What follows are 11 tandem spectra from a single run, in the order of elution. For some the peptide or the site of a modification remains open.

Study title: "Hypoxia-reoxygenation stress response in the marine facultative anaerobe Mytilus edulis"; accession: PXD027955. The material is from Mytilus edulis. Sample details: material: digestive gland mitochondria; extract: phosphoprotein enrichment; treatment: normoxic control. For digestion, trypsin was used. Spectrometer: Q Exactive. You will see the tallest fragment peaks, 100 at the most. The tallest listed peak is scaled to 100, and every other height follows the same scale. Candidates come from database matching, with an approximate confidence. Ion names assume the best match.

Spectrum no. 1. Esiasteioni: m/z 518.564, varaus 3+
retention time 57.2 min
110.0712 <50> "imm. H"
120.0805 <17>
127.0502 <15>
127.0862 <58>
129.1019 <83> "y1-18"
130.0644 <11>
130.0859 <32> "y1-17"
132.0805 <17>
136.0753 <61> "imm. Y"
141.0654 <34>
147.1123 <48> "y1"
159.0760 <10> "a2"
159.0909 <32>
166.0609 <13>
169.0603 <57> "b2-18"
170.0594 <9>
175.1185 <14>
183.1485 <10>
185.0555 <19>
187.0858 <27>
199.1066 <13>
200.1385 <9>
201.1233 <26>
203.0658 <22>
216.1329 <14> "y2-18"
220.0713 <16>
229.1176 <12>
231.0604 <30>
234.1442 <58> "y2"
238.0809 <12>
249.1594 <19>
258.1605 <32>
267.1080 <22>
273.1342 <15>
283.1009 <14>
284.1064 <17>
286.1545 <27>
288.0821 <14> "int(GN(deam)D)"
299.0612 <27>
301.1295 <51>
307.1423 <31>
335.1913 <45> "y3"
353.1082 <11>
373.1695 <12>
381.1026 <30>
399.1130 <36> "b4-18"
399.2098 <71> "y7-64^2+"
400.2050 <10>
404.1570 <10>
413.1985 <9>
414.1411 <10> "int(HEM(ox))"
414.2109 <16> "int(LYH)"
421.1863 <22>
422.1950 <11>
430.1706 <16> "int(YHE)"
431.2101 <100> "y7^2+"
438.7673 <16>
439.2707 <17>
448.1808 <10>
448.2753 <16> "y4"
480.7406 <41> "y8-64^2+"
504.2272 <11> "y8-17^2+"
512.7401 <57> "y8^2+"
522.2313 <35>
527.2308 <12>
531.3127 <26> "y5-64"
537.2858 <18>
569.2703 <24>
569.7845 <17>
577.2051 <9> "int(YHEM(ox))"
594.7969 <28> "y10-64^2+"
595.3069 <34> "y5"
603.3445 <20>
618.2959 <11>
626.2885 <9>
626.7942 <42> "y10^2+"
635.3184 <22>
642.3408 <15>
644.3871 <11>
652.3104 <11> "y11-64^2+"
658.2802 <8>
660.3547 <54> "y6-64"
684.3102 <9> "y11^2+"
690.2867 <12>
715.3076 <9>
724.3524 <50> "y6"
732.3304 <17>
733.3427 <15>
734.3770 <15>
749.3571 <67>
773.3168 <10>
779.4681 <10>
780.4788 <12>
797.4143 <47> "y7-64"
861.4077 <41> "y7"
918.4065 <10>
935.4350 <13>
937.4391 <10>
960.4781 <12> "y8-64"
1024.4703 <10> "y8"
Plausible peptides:
1) EGN(deam)DLYHEM(ox)ITSK (very strong)
Measured neutral mass: 1552.670 Da

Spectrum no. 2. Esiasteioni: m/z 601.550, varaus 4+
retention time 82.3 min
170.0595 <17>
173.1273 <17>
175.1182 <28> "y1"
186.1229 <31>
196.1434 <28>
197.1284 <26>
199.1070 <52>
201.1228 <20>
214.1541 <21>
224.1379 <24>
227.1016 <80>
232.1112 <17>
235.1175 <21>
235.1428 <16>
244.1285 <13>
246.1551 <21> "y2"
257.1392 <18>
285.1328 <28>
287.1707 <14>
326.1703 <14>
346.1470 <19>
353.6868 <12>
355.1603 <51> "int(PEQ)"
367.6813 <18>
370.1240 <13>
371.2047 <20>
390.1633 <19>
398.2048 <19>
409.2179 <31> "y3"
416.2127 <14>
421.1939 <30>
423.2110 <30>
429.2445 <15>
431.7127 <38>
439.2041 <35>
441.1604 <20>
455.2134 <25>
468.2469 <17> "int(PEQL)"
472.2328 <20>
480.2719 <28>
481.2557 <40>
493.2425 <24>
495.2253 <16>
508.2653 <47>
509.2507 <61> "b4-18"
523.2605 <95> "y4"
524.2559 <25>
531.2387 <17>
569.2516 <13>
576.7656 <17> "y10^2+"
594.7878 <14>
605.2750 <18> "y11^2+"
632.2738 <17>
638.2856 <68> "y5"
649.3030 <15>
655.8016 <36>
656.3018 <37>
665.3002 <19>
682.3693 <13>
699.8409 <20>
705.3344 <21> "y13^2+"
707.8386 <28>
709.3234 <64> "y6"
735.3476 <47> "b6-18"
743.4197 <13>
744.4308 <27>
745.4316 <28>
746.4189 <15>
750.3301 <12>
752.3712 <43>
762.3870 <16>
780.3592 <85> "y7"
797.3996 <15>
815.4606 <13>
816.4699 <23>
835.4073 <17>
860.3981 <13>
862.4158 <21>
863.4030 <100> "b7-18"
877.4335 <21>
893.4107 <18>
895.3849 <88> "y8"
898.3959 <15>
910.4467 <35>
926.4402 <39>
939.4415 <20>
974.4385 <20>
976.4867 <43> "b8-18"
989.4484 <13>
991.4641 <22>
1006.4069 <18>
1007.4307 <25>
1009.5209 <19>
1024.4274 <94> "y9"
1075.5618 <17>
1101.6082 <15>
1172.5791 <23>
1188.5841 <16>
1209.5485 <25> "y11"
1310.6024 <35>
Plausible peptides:
1) ELFHPEQLISGKEDAAN(deam)NYAR (strong)
Measured neutral mass: 2402.171 Da

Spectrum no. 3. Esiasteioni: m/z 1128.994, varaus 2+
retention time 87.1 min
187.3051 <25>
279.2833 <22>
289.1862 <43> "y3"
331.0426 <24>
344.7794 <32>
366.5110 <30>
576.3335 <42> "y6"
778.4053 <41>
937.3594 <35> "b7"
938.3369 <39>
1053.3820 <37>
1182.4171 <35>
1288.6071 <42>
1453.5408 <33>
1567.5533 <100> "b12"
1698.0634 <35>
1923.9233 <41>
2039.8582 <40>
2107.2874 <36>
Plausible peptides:
1) YRDDEEEDEEQELSSLAAK as its M+1 isotope (weak)
Measured neutral mass: 2255.973 Da (M+1 peak)

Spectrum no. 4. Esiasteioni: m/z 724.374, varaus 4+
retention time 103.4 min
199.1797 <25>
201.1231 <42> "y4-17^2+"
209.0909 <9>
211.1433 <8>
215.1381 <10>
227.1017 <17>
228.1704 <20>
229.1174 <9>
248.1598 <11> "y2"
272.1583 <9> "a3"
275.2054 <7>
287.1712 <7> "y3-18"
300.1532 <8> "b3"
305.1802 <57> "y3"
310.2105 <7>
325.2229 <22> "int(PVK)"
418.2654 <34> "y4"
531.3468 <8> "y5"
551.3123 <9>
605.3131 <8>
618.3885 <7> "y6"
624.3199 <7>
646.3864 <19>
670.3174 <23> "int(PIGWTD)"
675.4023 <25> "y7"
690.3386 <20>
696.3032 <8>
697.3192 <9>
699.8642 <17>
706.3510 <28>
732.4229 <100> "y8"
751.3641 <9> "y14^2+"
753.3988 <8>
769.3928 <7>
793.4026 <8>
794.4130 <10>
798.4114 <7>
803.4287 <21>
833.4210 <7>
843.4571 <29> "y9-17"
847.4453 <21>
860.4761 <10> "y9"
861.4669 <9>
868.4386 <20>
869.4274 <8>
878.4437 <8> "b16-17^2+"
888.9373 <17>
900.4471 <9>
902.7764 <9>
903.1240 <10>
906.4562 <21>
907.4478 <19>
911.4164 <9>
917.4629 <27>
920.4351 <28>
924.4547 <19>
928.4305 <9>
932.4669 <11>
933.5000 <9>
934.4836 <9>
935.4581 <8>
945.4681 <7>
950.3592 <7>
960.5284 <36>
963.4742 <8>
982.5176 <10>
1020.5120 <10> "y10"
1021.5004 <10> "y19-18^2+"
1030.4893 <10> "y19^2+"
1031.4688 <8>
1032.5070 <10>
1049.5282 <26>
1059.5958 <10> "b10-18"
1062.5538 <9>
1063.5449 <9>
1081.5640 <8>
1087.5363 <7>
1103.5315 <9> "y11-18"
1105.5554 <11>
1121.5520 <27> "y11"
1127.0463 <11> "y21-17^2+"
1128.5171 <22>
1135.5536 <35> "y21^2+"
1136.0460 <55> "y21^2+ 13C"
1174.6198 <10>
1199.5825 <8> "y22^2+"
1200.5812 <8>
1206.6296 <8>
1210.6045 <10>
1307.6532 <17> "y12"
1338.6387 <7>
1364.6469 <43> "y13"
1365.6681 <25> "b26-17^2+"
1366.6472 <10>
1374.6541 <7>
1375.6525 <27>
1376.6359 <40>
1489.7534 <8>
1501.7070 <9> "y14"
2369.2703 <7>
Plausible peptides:
1) AVEPVKPIGWTDVHGWTC(cam)QGGSLLGTK as its M+1 isotope (very strong)
Measured neutral mass: 2893.467 Da (M+1 peak)

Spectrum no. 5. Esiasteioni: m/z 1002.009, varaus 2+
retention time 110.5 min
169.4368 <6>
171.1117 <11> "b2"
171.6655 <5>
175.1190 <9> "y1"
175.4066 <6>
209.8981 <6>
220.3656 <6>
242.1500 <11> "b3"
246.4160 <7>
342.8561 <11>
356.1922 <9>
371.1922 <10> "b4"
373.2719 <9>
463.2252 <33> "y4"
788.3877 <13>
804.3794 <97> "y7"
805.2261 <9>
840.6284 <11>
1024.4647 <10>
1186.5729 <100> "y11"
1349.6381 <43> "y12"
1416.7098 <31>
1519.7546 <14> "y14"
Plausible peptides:
1) GIAELGIYPAVDP(ox)LDSNSR (weak)
2) GIAELGIYP(ox)AVDPLDSNSR (very weak)
Measured neutral mass: 2002.003 Da

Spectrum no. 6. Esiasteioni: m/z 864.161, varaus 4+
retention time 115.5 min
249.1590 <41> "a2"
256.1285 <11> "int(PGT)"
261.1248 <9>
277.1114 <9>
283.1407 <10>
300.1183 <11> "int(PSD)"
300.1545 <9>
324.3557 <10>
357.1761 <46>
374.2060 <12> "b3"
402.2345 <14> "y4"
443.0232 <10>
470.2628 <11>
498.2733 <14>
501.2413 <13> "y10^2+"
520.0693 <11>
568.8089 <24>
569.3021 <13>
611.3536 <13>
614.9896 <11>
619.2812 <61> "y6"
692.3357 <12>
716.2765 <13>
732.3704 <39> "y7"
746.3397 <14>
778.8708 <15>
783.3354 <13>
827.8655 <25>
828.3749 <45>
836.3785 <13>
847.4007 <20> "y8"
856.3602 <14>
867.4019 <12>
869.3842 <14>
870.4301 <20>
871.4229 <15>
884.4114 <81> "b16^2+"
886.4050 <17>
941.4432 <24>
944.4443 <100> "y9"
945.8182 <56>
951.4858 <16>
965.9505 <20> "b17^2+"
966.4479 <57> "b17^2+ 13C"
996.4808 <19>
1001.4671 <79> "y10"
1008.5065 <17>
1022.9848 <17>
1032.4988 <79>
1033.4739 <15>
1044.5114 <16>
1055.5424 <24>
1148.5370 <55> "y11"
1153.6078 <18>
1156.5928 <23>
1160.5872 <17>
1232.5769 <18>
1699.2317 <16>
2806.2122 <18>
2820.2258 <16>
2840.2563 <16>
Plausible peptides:
1) LYPSDVDQKN(deam)LHGDSPYLIM(ox)FGPDIC(cam)GPGTK as its M+2 isotope (moderate)
2) LYPSDVDQ(deam)KNLHGDSPYLIM(ox)FGPDIC(cam)GPGTK as its M+2 isotope (very weak)
Measured neutral mass: 3452.615 Da (M+2 peak)

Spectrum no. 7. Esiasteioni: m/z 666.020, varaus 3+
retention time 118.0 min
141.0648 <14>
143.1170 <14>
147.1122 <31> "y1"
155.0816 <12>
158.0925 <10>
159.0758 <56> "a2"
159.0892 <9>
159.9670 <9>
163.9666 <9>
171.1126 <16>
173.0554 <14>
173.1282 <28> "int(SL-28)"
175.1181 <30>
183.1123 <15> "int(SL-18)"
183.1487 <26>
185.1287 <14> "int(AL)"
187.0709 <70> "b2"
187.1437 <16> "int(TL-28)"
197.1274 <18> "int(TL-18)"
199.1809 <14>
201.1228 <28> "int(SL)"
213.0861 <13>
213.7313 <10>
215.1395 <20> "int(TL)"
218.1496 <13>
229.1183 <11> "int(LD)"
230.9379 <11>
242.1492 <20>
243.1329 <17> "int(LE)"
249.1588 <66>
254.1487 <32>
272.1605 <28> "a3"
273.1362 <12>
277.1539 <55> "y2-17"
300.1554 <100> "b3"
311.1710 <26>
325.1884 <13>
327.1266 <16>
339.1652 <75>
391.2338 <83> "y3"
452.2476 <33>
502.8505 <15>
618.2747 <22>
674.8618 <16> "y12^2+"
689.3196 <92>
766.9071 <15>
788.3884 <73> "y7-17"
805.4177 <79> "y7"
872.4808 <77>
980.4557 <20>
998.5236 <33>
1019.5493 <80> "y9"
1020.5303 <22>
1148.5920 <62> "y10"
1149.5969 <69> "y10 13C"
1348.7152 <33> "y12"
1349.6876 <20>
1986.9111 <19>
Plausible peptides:
1) DALYIASLETLDNGKPFK as its M+1 isotope (very strong)
Measured neutral mass: 1995.038 Da (M+1 peak)

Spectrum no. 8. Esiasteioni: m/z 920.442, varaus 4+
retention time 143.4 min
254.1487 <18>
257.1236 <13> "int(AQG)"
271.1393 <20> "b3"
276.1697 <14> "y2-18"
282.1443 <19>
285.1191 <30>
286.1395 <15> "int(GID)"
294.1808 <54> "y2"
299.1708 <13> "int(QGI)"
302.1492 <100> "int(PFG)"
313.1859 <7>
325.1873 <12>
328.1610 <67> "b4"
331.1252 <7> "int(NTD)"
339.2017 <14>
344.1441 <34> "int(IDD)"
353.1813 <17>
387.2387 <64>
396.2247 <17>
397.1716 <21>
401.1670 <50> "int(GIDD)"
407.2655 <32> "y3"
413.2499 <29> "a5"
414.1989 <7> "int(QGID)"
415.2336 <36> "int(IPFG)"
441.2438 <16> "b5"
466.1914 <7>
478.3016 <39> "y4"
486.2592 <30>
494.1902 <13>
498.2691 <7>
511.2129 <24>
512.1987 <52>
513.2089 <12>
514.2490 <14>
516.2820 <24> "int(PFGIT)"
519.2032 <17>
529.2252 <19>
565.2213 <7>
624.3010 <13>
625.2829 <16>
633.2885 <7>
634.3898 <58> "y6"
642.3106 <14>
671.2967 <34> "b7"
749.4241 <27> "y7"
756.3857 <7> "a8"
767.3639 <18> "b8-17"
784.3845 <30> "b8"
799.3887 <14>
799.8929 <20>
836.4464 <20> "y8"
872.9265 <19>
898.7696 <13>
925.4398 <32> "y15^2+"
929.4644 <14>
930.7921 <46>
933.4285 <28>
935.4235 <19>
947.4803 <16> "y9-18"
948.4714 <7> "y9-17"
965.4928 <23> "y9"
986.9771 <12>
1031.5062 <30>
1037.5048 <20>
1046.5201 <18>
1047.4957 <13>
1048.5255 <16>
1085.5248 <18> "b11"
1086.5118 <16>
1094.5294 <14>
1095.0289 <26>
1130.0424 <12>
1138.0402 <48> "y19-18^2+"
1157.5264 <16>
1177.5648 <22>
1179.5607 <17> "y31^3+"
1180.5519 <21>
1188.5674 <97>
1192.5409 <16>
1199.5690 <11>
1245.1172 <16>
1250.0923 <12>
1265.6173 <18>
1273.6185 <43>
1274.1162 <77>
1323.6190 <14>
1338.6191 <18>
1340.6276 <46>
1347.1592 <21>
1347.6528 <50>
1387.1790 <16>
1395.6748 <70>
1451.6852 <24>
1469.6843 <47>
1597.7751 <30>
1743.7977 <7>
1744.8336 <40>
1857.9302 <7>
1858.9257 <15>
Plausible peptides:
1) AAQGIDDIPFGITSNTDIFK(cam)EYEMESDGVALFK (weak)
2) AAQGIDDIPFGITSNTDIFKEYEM(cam)ESDGVALFK (very weak)
Measured neutral mass: 3677.739 Da

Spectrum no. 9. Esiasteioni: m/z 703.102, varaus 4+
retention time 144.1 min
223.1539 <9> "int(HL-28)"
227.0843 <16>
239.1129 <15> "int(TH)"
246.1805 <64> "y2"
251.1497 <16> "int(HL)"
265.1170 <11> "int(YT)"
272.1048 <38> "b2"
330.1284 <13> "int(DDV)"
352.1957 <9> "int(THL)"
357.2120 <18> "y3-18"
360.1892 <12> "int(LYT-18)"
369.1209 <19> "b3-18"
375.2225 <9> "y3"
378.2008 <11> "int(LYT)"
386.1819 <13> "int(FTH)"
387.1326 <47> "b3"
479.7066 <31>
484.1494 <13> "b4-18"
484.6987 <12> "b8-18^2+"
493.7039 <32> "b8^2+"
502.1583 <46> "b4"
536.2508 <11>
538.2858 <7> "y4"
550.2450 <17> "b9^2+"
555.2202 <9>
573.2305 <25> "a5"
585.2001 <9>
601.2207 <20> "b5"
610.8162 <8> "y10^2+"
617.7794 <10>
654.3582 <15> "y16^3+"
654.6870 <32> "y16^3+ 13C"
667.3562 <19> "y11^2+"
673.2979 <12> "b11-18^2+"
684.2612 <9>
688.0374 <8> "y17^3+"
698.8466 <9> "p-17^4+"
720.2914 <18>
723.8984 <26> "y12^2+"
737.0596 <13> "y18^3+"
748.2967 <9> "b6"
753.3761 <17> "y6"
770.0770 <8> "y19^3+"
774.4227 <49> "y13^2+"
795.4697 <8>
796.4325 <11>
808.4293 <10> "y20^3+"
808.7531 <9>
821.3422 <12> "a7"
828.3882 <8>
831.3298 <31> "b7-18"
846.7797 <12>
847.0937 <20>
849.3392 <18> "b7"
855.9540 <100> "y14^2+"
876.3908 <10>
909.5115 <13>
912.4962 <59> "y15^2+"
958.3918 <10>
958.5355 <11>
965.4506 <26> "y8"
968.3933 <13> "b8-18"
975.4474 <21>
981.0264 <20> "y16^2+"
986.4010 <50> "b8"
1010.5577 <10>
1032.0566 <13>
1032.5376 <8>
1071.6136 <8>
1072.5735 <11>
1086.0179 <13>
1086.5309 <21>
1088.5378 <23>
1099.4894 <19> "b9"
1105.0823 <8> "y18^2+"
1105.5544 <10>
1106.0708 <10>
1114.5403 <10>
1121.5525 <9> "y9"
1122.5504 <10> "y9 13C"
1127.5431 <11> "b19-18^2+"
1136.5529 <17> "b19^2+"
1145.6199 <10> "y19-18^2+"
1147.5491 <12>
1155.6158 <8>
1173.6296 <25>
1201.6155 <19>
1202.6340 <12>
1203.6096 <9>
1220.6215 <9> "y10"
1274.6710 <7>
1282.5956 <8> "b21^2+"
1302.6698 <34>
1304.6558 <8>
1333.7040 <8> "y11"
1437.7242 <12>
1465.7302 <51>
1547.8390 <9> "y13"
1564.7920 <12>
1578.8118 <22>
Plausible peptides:
1) C(pyrocam)KDDVFTHLYTLIVRPDNTYEVK (moderate)
Measured neutral mass: 2808.379 Da

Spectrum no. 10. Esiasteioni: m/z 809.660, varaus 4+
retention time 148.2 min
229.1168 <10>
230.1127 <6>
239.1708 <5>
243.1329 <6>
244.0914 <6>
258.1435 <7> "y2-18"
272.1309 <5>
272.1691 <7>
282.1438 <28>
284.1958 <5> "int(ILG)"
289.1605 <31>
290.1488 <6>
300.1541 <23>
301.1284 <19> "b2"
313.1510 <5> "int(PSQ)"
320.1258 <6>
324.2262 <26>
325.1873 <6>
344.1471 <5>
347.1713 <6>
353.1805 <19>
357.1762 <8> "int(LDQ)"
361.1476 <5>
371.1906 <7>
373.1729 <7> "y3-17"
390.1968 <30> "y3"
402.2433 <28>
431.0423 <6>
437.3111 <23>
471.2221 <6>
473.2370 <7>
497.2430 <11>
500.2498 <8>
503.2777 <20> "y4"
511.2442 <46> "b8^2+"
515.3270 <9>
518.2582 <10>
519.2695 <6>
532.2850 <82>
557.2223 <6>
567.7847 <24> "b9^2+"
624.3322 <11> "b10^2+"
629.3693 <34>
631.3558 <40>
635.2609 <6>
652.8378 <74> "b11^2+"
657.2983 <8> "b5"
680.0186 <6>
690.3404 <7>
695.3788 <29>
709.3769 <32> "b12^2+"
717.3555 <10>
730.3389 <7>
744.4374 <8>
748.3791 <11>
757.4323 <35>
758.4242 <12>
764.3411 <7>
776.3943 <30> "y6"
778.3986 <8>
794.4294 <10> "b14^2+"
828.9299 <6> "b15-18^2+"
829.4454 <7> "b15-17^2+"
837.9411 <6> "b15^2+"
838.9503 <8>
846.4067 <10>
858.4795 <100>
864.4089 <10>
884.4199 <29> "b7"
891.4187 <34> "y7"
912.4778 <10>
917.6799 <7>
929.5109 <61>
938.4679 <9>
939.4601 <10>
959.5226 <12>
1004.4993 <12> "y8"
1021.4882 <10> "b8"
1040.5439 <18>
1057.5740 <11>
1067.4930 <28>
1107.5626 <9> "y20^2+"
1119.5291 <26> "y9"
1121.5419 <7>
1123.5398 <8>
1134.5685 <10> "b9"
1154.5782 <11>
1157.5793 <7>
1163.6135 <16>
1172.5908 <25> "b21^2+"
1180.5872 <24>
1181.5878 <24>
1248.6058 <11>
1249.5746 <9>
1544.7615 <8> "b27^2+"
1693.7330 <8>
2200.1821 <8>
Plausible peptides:
1) HYLDQLNHILGILGSPSQEDLDC(cam)IINEK as its M+1 isotope (very strong)
Measured neutral mass: 3234.611 Da (M+1 peak)

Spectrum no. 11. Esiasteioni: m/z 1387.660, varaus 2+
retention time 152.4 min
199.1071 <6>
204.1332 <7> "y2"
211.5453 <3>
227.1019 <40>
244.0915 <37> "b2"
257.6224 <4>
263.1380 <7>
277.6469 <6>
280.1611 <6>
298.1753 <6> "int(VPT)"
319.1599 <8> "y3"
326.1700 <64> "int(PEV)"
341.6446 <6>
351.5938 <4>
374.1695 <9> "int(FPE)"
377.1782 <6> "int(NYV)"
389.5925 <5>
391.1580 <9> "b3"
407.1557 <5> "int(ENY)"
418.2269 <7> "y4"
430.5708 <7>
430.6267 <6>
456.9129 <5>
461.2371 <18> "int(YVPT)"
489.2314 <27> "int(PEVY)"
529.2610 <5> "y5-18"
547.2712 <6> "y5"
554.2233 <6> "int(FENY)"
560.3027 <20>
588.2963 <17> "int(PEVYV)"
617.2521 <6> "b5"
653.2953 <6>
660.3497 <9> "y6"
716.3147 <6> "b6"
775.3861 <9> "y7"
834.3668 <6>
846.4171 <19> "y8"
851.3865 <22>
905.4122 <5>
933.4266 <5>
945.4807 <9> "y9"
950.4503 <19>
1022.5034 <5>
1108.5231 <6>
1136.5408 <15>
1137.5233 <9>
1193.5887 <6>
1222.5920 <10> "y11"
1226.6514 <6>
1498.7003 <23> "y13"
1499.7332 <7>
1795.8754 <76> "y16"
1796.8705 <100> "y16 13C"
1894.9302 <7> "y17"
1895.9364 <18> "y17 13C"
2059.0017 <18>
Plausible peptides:
1) DQFPEVYVPTVFENYVADIEVDGK as its M+1 isotope (weak)
Measured neutral mass: 2773.305 Da (M+1 peak)